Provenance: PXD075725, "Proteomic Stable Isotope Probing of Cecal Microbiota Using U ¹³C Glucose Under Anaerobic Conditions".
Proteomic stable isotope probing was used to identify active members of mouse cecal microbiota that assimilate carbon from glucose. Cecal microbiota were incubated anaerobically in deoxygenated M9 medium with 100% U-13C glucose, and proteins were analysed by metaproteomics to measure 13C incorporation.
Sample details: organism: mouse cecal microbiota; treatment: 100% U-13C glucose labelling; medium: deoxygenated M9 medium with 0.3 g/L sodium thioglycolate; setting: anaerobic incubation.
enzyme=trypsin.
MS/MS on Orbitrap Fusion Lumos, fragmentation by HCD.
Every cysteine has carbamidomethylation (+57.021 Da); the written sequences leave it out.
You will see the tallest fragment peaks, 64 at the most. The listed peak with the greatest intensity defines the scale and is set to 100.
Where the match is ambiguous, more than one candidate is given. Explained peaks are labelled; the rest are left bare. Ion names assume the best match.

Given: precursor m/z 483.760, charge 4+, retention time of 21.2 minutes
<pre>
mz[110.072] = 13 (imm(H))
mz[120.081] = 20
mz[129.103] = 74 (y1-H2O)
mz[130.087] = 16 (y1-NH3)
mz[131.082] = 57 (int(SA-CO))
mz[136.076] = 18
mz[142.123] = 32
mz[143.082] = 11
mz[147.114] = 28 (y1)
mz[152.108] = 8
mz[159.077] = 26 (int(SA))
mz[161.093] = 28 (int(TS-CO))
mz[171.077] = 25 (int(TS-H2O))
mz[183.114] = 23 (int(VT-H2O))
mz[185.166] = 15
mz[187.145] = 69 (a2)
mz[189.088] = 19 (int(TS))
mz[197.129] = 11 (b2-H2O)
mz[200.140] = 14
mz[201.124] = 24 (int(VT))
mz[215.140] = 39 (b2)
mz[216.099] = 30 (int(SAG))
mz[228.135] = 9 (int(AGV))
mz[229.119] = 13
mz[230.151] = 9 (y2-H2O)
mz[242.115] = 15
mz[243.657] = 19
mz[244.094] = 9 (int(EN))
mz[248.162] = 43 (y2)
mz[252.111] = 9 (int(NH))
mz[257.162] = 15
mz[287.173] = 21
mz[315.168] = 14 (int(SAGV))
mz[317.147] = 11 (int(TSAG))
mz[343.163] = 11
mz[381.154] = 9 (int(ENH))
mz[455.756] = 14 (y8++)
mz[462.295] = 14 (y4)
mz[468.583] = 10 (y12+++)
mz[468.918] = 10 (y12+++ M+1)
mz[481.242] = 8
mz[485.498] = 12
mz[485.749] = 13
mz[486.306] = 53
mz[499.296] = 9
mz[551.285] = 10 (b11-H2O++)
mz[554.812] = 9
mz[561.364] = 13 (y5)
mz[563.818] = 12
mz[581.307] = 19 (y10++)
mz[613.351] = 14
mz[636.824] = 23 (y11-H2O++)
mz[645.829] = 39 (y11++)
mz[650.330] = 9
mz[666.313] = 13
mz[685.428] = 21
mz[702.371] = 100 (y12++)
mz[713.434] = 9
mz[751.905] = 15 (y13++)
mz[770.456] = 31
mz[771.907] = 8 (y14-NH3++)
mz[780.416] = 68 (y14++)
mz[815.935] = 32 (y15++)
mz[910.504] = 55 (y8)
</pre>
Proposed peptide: ITSAGVIENHPHDVTITK
Confidence: 0.99
Next best: none in contention
Mods: none
Calculated monoisotopic mass: 1931.0112 Da
Cleavages seen: 12 of 17
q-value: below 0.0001
Residues whose order the peaks leave open: I1-T2, N9-H10, P11-D13, T15-I16